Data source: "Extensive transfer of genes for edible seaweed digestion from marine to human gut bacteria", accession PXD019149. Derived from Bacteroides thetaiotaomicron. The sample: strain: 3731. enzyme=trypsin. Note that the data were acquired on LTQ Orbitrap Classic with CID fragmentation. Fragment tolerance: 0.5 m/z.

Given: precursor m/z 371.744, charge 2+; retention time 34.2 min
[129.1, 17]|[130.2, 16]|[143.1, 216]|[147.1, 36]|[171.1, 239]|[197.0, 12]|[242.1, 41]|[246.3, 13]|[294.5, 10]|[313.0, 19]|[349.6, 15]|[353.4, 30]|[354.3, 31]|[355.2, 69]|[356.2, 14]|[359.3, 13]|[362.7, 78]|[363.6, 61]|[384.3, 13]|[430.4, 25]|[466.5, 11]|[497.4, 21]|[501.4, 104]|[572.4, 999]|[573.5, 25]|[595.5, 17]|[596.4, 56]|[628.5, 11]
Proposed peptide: GIAAALVK [99%]
Formula: C34H63N9O9; Theoretical neutral mass: 741.4749 Da; Backbone bonds with an ion: 6 of 7; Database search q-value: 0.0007; Observed mass: 741.473 Da; Order not fixed by the main ion series: G1-I2
Peaks accounted for:
143.1  a2
147.1  y1
171.1  b2
242.1  b3
359.3  y3
362.7  p-H2O++
384.3  b5
430.4  y4
497.4  b6
501.4  y5
572.4  y6
573.5  y6 13C
596.4  b7